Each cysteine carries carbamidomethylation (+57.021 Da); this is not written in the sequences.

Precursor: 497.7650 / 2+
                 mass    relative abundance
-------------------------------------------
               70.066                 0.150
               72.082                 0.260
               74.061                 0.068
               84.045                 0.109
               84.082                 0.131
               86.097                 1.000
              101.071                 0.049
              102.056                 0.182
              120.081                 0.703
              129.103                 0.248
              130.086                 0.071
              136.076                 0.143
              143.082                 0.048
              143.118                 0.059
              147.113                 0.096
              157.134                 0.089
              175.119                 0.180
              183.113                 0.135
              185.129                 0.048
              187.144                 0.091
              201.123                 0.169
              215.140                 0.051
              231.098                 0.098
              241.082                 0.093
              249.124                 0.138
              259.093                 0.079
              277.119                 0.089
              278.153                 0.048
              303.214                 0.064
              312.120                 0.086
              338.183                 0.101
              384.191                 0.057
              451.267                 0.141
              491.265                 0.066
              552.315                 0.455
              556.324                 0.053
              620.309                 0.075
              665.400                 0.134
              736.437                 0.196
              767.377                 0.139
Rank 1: EEALTLYR
Estimated confidence: near certain
Elemental formula: C44H71N11O15; Precursor mass error: +2.3 ppm; Explained intensity: 54%; Bond coverage: 6 of 7; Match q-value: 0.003; Neutral mass: 993.515 Da; Peptide ends: one end was not made by the enzyme; Stretches of unproven order: none
Matched peaks:
y1+ +R 175.119
y2+ +Y 338.183
y3+ +L 451.267
y4+ +T 552.315
y5+ +L 665.400
y6+ +A 736.437
b2+ +EE 259.093
b2-H2O+ 241.082
b3-H2O+ 312.120
a1+ 102.056
a2+ 231.098
int(AL-CO) 157.134
int(AL) 185.129
int(LT-CO) 187.144
int(LT) 215.140
imm(T) 74.061
imm(E-H2O) 84.045
imm(L/I) 86.097
imm(Y) 136.076

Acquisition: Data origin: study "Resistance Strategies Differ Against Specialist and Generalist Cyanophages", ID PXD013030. Experimental condition: organism: Synechococcus; treatment: cyanophage infection. The protease here was trypsin. Instrument: Q Exactive; fragmentation: HCD.